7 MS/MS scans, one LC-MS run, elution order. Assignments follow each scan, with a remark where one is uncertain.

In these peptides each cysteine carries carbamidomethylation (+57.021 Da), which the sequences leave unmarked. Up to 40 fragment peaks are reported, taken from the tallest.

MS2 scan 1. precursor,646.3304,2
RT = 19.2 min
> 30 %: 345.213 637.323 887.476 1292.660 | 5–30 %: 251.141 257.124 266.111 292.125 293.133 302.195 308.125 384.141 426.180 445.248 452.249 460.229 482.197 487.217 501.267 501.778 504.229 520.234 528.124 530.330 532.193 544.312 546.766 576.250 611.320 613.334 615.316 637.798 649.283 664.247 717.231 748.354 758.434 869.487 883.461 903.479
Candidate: no confident match

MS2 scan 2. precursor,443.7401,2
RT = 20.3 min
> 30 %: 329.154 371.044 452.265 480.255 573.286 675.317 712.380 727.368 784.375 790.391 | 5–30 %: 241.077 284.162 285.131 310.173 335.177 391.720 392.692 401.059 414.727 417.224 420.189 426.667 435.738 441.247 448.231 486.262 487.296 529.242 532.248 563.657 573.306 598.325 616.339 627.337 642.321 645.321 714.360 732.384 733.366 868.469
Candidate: not identified

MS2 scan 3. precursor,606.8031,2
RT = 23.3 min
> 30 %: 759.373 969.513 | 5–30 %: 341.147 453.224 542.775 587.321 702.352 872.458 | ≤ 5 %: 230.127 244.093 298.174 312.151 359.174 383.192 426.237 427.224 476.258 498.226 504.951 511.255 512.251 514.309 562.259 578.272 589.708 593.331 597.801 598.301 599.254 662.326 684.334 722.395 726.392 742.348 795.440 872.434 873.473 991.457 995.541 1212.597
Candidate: unassigned

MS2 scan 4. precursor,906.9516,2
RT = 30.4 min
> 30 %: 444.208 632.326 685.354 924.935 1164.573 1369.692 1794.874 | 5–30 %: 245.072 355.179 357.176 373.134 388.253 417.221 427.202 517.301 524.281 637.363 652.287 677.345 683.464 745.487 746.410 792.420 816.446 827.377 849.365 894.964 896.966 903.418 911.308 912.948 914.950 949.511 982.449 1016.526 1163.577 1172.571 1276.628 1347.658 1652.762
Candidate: no peptide assigned

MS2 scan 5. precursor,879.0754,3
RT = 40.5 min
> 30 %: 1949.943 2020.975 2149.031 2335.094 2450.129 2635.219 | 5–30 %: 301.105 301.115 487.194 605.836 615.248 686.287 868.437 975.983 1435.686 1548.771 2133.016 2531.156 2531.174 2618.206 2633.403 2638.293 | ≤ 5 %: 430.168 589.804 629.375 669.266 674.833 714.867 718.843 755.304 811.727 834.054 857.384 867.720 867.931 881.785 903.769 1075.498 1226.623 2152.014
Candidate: no reliable match

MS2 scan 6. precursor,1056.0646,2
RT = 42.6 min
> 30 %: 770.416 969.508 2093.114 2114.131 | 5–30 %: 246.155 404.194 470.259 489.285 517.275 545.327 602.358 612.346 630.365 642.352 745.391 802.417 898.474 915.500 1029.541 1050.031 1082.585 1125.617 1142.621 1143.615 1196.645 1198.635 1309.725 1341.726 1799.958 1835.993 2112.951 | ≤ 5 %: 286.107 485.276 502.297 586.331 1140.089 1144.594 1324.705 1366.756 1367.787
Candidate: none found

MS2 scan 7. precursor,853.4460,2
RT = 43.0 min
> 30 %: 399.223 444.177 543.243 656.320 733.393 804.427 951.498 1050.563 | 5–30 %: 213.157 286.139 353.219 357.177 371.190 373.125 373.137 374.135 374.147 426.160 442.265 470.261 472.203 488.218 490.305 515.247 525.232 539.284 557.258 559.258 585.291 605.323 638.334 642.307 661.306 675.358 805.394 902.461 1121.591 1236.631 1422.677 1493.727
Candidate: unidentified

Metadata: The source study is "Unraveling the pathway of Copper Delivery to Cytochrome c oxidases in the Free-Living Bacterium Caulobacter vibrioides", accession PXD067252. The sample is from Caulobacter vibrioides NA1000. Sample conditions: strain: NA1000; material: whole cells. Digestion: trypsin. Acquired on timsTOF Pro.